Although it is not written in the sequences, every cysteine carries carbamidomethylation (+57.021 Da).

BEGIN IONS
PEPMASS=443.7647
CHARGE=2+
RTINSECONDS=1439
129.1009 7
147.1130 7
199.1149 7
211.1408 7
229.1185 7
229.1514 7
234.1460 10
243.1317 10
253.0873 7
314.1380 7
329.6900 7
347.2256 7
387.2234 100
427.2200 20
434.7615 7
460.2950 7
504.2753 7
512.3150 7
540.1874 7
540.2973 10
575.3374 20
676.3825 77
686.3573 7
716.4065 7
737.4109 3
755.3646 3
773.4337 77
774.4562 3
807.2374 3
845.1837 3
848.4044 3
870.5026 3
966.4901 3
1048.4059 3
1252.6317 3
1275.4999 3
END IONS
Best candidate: LPTDIISK
Confidence in the match: 65%
Competing matches: LPTDILSK (35%)
Mass alone cannot separate the I and L versions.
Observed mass: 885.515 Da
Fragment matches for the first candidate: 129.10 y1-H2O; 147.11 y1; 211.14 b2; 229.12 int. DI; 234.15 y2; 329.69 y6-H2O++; 347.23 y3; 387.22 y7++; 427.22 b4; 434.76 p-H2O++; 540.30 b5; 575.34 y5; 676.38 y6; 773.43 y7

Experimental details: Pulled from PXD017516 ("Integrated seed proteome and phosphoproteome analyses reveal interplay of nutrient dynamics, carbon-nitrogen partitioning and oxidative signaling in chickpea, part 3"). Species sampled: Cicer arietinum. Phenol extraction with methanolic ammonium acetate precipitation, TFE-based in-solution trypsin digestion, TiO2 phosphopeptide enrichment; LC-MS/MS on TripleTOF 6600. Enzyme: trypsin. Instrument used: TripleTOF 6600.